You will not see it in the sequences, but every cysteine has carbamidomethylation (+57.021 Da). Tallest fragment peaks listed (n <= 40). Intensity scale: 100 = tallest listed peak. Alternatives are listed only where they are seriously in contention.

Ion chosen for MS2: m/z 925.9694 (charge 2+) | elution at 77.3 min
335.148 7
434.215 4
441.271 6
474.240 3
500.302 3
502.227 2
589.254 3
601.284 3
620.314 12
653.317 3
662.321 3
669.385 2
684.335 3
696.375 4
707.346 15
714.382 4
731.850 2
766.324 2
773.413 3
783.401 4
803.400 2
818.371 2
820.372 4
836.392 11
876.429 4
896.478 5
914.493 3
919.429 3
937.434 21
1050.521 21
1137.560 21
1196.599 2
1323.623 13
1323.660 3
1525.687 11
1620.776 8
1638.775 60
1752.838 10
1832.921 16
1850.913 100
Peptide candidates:
1) VLLDSWSLTESSVVCR (very high, 99%)
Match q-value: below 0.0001
Peak labels:
1850.913,p
1638.775,y14
937.434,y8
1137.560,y10
1050.521,y9
707.346,y6
1323.623,y11
620.314,y5
836.392,y7
1525.687,y13
1620.776,y14-H2O
335.148,y2
441.271,b4
896.478,b8-H2O
714.382,b6
783.401,b7-H2O
876.429,y15²⁺
696.375,b6-H2O
434.215,y3
914.493,b8
653.317,y11-H2O²⁺
919.429,y8-H2O
662.321,y11²⁺
818.371,y7-H2O
502.227,internal LDSW

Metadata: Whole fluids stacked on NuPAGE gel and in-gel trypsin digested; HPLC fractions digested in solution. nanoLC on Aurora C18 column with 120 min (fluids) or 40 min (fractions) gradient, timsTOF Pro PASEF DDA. Proteins were subjected to digestion with trypsin. The experiment used timsTOF Pro as its mass spectrometer.